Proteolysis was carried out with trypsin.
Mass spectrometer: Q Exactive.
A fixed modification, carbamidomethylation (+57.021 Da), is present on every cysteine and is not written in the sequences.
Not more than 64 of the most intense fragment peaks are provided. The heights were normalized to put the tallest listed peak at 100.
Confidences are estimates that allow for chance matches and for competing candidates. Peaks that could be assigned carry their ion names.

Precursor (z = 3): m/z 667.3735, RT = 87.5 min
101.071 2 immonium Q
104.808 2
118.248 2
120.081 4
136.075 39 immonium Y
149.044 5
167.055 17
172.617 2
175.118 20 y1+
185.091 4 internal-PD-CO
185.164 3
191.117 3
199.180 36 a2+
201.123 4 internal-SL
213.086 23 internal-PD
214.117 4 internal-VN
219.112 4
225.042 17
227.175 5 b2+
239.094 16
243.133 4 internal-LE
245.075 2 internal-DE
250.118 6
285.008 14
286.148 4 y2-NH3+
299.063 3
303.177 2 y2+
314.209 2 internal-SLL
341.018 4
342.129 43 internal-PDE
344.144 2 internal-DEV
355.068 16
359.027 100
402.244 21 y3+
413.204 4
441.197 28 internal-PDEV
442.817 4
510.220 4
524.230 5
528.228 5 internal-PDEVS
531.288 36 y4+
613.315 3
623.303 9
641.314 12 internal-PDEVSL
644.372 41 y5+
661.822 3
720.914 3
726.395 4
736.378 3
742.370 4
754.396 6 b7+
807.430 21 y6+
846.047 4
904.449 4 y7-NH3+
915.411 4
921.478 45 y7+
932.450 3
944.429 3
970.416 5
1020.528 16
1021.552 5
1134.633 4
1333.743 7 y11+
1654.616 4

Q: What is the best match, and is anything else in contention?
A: LLPDEVSLLVNYLEVQR
How sure: secure, 99%

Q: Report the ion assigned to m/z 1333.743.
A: Assignment for m/z 1333.743: y11+, i.e. the last 11 residues (SLLVNYLEVQR), charge 1+.

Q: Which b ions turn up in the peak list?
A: b2 and b7.

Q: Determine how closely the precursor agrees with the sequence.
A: The calculated m/z equals 667.3736; accordingly, the error equals -0.2 ppm.